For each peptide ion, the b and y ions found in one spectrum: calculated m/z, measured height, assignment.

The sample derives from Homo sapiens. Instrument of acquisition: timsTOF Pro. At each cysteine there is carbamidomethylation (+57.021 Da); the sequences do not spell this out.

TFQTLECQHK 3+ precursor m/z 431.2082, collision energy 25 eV
```text
284.1717 / 0.402 <y2>
377.1819 / 0.421 <b3>
412.2303 / 0.189 <y3>
458.2213 / 1.000 <y7++>
572.2609 / 0.457 <y4>
701.3035 / 0.439 <y5>
915.4353 / 0.402 <y7>
```

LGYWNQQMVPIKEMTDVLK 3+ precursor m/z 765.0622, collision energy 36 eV
```text
260.1969 / 0.206 <y2>
334.1761 / 0.466 <b3>
359.2653 / 0.669 <y3>
474.2922 / 0.151 <y4>
482.2626 / 0.450 <y8++>
520.2554 / 0.531 <b4>
538.8046 / 0.196 <y9++>
575.3399 / 0.383 <y5>
587.3311 / 1.000 <y10++>
634.2984 / 0.331 <b5>
636.8652 / 0.447 <y11++>
702.3855 / 0.405 <y12++>
706.3804 / 0.338 <y6>
762.3569 / 0.273 <b6>
766.4147 / 0.328 <y13++>
830.4440 / 0.235 <y14++>
835.4230 / 0.447 <y7>
887.4655 / 0.942 <y15++>
890.4155 / 0.164 <b7>
963.5179 / 0.145 <y8>
980.5052 / 0.508 <y16++>
1021.4560 / 0.386 <b8>
1062.0369 / 0.264 <y17++>
1074.0369 / 0.158 <b18++>
1076.6021 / 0.087 <y9>
1090.5476 / 0.183 <y18++>
1120.5244 / 0.068 <b9>
1173.6548 / 0.817 <y10>
1272.7231 / 0.129 <y11>
```

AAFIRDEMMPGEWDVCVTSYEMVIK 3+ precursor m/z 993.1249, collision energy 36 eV
```text
260.1969 / 0.807 <y2>
290.1499 / 0.965 <b3>
403.2340 / 0.491 <b4>
490.3058 / 0.465 <y4>
533.2465 / 0.526 <b9++>
615.2989 / 0.710 <y10++>
619.3484 / 0.588 <y5>
674.3621 / 0.307 <b6>
674.8049 / 0.790 <b12++>
767.8445 / 1.000 <b13++>
782.4117 / 0.667 <y6>
803.4046 / 0.167 <b7>
815.3862 / 0.798 <y13++>
825.3580 / 0.825 <b14++>
869.4437 / 0.597 <y7>
874.8922 / 0.737 <b15++>
934.4451 / 0.781 <b8>
954.9075 / 0.728 <b16++>
956.9446 / 0.404 <y16++>
970.4914 / 0.781 <y8>
1004.4417 / 0.482 <b17++>
1022.4648 / 0.465 <y17++>
1065.4856 / 0.088 <b9>
1069.5598 / 0.430 <y9>
1229.5905 / 0.447 <y10>
1328.6588 / 0.333 <y11>
1348.6024 / 0.404 <b12>
```

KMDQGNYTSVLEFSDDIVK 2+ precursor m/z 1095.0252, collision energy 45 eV
```text
359.2653 / 0.629 <y3>
375.1697 / 0.750 <b3>
474.2922 / 0.172 <y4>
589.3192 / 1.000 <y5>
674.2927 / 0.086 <b6>
676.3512 / 0.354 <y6>
823.4196 / 0.526 <y7>
952.4622 / 0.362 <y8>
1065.5463 / 0.405 <y9>
1352.6943 / 0.388 <y12>
1366.6307 / 0.095 <b12>
```